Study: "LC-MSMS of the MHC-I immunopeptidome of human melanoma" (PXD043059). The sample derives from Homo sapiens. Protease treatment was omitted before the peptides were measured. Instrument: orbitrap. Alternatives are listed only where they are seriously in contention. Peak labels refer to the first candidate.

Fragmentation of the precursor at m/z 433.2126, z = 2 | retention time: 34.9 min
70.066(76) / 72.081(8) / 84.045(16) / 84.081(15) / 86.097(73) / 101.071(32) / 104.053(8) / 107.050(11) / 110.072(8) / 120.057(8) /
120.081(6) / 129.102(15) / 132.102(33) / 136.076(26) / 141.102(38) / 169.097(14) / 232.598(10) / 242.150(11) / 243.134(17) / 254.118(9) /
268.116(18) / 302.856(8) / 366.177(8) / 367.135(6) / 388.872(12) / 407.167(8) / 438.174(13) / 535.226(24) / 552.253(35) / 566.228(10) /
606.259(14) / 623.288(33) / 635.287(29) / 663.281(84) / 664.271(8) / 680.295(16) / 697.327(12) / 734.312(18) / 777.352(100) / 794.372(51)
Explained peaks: {"y1 +L": 132.10, "y7": 697.33, "y8 +P": 794.37, "b2 +AP": 169.10, "b6": 535.23, "b6(2+)": 268.12, "b7 +A": 606.26, "y2-H2O": 242.15, "y2-NH3": 243.13, "y7-NH3": 680.30, "y8-NH3": 777.35, "a2": 141.10, "internal GDHG": 367.14, "internal PGDH": 407.17, "imm(P)": 70.07, "imm(Q-NH3)": 84.05, "imm(L/I)": 86.10, "imm(Q)": 101.07, "imm(H)": 110.07}
Candidate peptides:
#1 APGDHGAQL (0.99)
PTMs: none
Molecular formula: C36H56N12O13
Monoisotopic mass: 864.4090 Da
Explained intensity: 60%
Source protein: Transcription factor Sp1 (SP1, P08047)
Species: Homo sapiens
Order taken from the database: G3-G6